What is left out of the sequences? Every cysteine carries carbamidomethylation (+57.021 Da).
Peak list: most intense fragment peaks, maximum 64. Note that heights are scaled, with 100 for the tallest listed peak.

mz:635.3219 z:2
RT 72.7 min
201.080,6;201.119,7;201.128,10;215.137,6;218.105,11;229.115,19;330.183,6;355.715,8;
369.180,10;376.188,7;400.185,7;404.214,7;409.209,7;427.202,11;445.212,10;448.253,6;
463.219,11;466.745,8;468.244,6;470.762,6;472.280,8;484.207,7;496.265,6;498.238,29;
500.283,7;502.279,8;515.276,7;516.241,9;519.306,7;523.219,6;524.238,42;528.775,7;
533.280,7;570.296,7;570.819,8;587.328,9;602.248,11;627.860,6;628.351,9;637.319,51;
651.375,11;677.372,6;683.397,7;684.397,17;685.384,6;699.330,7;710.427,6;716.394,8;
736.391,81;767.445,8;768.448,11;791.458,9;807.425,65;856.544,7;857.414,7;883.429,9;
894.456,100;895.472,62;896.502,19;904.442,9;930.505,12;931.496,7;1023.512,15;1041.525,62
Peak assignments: b2 at 229.115 | b3 at 376.188 | y7 2+ at 404.214 | y3 at 409.209 | b4-H2O at 445.212 | b4 at 463.219 | b5-H2O at 516.241 | y4 at 524.238 | y5 at 637.319 | y6 at 736.391 | y7 at 807.425 | y8 at 894.456 | y9-H2O at 1023.512 | y9 at 1041.525
Best hit: EVFSAVIDDFK
Estimated confidence: 0.99
Modified residues: none
Precursor error: +0.3 ppm
Share of listed intensity explained: 50%
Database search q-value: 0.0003
Residues the ladder does not order: E1-V2, D9-K11

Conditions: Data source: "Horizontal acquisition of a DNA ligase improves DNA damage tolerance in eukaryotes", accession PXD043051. Material from Adineta vaga was analysed. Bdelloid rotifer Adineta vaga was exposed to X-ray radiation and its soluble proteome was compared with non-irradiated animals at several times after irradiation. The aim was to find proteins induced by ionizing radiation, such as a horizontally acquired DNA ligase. Conditions of this sample: material: whole animal soluble protein extract. Digest: trypsin. Measurements were performed with timsTOF Pro as the instrument.